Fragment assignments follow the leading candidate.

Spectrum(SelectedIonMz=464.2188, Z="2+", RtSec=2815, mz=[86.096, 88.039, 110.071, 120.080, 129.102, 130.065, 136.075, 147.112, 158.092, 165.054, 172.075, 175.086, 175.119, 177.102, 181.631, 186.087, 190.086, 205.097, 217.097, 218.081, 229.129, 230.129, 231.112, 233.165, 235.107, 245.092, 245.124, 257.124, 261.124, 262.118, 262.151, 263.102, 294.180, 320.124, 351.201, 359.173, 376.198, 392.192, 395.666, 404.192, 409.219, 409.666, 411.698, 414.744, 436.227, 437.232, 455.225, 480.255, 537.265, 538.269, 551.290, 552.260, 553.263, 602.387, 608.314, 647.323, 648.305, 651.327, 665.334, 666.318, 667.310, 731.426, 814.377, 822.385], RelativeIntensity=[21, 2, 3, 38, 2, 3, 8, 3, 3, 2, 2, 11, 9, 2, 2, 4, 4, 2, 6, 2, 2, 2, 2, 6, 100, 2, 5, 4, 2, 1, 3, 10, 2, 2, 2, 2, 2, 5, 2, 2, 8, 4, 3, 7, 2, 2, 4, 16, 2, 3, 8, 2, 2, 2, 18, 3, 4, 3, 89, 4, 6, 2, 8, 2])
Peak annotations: 88.04: a1, 120.08: immonium F, 158.09: y1-NH3, 175.12: y1, 177.10: int. FG-CO, 186.09: int. GGA, 205.10: int. FG, 235.11: a2, 245.09: b2-H2O, 245.12: y2-NH3, 257.12: int. GGAA, 262.12: int. FGG, 262.15: y2, 263.10: b2, 320.12: b3, 392.19: y3-NH3, 409.22: y3, 480.26: y4, 551.29: y5, 608.31: y6, 647.32: y7-H2O, 648.31: y7-NH3, 665.33: y7
Likeliest peptide: DFGGAAFSR
ID confidence: 99%
Other possibilities: n/a
Chemical formula: C41H58N12O13
Calculated mass: 926.4246 Da
Precursor mass error: -1.7 ppm
Matched intensity: 69%
Order not fixed by the main ion series: D1-F2

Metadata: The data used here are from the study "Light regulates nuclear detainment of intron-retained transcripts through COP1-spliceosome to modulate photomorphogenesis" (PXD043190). The sample is from Arabidopsis thaliana. Experimental condition: genotype: DCS3 overexpression (HA tag); treatment: immunoprecipitation bait DCS3 (HA tag). Enzyme: trypsin. Instrument = Orbitrap Fusion; fragmentation = HCD.